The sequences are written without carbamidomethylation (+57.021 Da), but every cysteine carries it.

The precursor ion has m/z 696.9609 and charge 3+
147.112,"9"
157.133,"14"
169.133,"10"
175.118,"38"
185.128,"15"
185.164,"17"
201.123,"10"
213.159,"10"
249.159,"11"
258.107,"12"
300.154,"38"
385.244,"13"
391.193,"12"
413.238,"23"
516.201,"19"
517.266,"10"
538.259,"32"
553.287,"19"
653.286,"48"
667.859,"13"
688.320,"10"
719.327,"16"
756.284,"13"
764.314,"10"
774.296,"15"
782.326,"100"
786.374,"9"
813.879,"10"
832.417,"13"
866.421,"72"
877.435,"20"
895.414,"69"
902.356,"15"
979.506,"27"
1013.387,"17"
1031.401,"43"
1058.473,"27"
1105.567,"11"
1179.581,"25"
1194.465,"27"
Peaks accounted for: 782.326 [y6], 895.414 [y7], 653.286 [y5], 1031.401 [b8], 175.118 [y1], 538.259 [y4], 1058.473 [y8], 1194.465 [b9], 516.201 [b8 2+], 1013.387 [b8-H2O], 902.356 [b7], 774.296 [b6], 756.284 [b6-H2O], 391.193 [y3], 258.107 [internal QE], 764.314 [y6-H2O]
Putative IDs:
1. ETDHYQQEYIEDFTDR, 0.99
Theoretical neutral mass: 2087.8708 Da
Precursor mass error: -4.8 ppm
Explained intensity: 54%
Bonds covered: 9 of 15
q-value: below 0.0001
Precursor neutral mass: 2087.861 Da

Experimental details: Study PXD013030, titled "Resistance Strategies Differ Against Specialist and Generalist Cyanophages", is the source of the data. Sample conditions: organism: Synechococcus; treatment: cyanophage infection. Protease for the digest: trypsin. Instrument: Q Exactive, HCD.